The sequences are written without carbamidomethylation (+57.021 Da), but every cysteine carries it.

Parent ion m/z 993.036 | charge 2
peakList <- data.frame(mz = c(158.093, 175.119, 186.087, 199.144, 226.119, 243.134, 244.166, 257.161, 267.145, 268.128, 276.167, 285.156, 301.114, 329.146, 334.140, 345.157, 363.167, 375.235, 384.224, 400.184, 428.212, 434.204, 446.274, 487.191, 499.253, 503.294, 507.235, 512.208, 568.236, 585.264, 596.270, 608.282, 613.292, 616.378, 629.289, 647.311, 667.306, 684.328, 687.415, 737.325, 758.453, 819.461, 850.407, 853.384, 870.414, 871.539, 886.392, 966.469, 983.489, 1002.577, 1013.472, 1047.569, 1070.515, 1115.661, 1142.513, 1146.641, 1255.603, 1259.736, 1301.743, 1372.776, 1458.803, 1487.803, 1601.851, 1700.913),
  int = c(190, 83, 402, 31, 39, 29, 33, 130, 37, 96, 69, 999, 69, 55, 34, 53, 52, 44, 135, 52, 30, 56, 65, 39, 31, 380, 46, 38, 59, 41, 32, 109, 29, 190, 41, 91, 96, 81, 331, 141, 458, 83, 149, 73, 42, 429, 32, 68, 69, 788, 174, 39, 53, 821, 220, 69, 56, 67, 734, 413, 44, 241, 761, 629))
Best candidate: NAVVNDAWLMLAAIGAVTR
Confidence: high, 99%
Modifications: none
Molecular formula: C88H145N25O25S
Theoretical neutral mass: 1984.0564 Da
Share of listed intensity explained: 83%
Protein's organism: Nitrososphaera viennensis
Residues whose order the peaks leave open: N1-A2
Matched peaks: 175.119 = y1, 276.167 = y2, 375.235 = y3, 446.274 = y4, 503.294 = y5, 616.378 = y6, 687.415 = y7, 758.453 = y8, 871.539 = y9, 1002.577 = y10, 1115.661 = y11, 1301.743 = y12, 1372.776 = y13, 1487.803 = y14, 1601.851 = y15, 1700.913 = y16, 186.087 = b2, 285.156 = b3, 384.224 = b4, 613.292 = b6, 684.328 = b7, 870.414 = b8, 983.489 = b9, 267.145 = b3-H2O, 268.128 = b3-NH3, 596.270 = b6-NH3, 667.306 = b7-NH3, 853.384 = b8-NH3, 966.469 = b9-NH3, 158.093 = a2, 257.161 = a3, 199.144 = internal VV, 301.114 = internal NDA, 329.146 = internal VND, 400.184 = internal VNDA, 428.212 = internal VVND, 487.191 = internal NDAW

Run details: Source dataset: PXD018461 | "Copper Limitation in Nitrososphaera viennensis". Sample origin: Nitrososphaera viennensis EN76. The sample: strain: EN76; material: cells; treatment: copper limitation (TETA chelator); time: 13 days; extract: TRIzol protein extract. Cleaved with trypsin. The peptides were measured on Q Exactive Plus. Fragments with a clear isotope pattern were recalculated as singly charged ions.